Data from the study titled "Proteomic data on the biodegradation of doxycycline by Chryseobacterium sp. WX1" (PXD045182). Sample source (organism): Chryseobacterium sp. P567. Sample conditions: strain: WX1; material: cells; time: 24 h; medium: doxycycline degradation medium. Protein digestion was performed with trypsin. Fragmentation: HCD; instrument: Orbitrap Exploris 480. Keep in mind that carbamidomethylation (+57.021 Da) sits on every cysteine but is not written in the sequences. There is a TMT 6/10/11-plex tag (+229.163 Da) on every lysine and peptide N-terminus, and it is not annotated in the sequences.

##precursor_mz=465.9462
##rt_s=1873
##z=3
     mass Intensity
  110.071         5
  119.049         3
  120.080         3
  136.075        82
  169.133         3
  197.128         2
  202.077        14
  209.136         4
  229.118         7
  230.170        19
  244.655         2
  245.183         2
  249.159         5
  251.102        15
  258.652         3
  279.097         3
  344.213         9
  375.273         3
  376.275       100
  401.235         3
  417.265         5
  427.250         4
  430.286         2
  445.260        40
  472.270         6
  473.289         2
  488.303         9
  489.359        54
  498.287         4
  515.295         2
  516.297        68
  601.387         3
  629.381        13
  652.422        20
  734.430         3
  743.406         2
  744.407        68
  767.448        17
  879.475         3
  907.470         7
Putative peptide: NTAIDYLK
Confidence in the match: 0.99
Lower-ranked matches: none
Modified residues: only the fixed ones
Formula: C58[13C]8H108N12[15N]2O18
Theoretical neutral mass: 1394.8175 Da
Precursor error: -0.5 ppm
Matched intensity: 89%
Residues whose order the peaks leave open: none
Peak annotations: y1+ (376.275), y2+ (489.359), y2++ (245.183), y3+ (652.422), y4+ (767.448), b1+ (344.213), b2+ (445.260), b3+ (516.297), b4+ (629.381), b5+ (744.407), b6+ (907.470), b2-H2O+ (427.250), b3-H2O+ (498.287), a2+ (417.265), a3+ (488.303), a4+ (601.387), a6+ (879.475), int ID (229.118), int DY-CO (251.102), int DY (279.097), imm Y (136.075), cleaved tag (230.170)